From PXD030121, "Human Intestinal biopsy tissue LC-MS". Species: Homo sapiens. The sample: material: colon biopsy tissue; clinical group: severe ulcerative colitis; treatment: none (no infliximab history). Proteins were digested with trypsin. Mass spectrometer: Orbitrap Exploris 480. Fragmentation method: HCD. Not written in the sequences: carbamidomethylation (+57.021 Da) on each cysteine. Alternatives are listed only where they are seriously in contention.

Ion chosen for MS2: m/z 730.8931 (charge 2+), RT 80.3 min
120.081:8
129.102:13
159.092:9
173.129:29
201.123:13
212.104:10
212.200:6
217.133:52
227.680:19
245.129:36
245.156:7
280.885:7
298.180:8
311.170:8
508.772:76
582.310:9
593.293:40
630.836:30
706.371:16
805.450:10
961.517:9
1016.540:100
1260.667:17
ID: SIPFPNVLPDFSK
Match probability: 0.99
Modified residues: none; Chemical formula: C70H105N15O19; Calculated monoisotopic mass: 1459.7711 Da; Backbone bonds with an ion: 6 of 12; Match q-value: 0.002; From protein: Tensin-3 (TNS3, Q68CZ2); Position in protein: 1131-1143; Organism: Homo sapiens; Termini: one end was not made by the enzyme; Residues the ladder does not order: S1-I2, P5-N6, P9-K13
Peak labels: 1016.540 = y9, 508.772 = y9++, 217.133 = internal PF-CO, 593.293 = y5, 245.129 = internal PF, 630.836 = y11++, 173.129 = a2, 1260.667 = y11, 706.371 = y6, 129.102 = y1-H2O, 201.123 = b2, 805.450 = y7, 212.104 = internal PN, 582.310 = y10++, 120.081 = immonium F, 311.170 = internal PNV, 298.180 = b3